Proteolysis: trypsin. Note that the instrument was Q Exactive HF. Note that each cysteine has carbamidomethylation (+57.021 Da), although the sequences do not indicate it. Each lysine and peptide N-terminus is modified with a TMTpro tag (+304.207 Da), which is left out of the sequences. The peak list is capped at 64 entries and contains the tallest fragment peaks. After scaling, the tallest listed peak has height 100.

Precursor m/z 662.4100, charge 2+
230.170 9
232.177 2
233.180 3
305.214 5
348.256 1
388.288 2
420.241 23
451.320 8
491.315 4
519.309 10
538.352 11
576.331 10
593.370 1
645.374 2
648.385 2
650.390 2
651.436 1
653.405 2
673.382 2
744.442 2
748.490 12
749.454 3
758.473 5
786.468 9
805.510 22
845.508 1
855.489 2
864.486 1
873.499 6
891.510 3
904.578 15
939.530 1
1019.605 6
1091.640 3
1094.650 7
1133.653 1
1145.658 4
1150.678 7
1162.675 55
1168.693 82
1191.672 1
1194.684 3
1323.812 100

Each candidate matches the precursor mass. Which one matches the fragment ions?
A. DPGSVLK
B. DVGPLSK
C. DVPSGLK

Choice B (DVGPLSK).

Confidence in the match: 99%
Peak identities:
  305.214 tag ion
  420.241 b1
  451.320 y1
  491.315 a2
  519.309 b2
  538.352 y2
  576.331 b3
  651.436 y3
  653.405 parent-H2O++
  673.382 b4
  748.490 y4
  758.473 a5
  786.468 b5
  805.510 y5
  845.508 a6
  855.489 b6-H2O
  873.499 b6
  904.578 y6
  1323.812 parent